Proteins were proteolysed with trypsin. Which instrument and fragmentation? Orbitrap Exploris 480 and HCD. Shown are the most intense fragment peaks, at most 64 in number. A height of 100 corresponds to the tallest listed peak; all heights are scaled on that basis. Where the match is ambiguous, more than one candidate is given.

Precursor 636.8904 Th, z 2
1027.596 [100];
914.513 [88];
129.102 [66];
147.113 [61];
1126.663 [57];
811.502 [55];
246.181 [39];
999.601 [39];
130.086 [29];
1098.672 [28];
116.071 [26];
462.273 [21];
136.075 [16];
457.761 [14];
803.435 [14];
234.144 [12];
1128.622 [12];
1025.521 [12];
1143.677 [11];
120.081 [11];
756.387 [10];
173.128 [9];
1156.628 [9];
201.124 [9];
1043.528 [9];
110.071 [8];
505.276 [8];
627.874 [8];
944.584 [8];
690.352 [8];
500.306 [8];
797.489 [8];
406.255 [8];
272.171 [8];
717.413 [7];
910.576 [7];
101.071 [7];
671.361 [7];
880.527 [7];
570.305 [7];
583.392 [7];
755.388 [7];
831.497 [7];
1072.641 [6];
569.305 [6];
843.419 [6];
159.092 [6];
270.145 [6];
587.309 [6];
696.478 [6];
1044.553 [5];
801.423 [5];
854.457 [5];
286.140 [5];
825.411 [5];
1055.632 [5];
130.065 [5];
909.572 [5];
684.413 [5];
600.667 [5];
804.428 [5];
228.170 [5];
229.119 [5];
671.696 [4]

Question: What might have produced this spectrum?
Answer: SIRLILDCIVK - 0.99

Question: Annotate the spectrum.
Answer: 129.102 y1-H2O; 130.086 y1-NH3; 147.113 y1; 173.128 a2; 201.124 b2; 228.170 y2-H2O; 229.119 internal LD; 246.181 y2; 406.255 b7^2; 457.761 b8^2; 462.273 y4; 583.392 b5; 696.478 b6; 811.502 b7; 914.513 b8; 999.601 a9; 1027.596 b9; 1055.632 y9-NH3; 1098.672 a10; 1126.663 b10

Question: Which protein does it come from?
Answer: Small ribosomal subunit protein uS2 (rpsB, B2UPX6), residues 209 to 219.